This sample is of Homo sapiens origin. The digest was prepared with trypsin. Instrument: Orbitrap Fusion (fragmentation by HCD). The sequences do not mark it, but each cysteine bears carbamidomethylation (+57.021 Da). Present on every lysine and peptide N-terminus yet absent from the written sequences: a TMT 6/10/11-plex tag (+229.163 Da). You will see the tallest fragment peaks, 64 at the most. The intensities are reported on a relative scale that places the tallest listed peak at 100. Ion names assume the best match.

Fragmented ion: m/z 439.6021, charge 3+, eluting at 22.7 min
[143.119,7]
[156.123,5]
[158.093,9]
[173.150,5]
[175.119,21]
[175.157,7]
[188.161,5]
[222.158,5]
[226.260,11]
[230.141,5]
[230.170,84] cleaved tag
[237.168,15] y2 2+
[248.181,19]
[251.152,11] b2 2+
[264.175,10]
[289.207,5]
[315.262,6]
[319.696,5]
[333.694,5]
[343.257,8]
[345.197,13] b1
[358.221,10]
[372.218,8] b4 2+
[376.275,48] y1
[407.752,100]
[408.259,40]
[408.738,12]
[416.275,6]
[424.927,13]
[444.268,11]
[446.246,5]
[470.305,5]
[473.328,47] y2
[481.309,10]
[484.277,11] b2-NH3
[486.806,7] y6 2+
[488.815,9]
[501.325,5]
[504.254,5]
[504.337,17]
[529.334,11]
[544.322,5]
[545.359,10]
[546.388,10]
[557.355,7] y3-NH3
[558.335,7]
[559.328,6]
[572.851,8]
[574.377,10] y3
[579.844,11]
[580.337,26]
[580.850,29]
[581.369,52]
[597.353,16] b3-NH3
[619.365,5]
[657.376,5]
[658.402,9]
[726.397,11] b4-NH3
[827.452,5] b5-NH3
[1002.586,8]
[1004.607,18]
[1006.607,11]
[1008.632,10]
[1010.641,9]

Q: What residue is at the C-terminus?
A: Lysine (K).

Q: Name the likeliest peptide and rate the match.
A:
1. DRIETPK - confident

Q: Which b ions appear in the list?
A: b1, b2 and b4.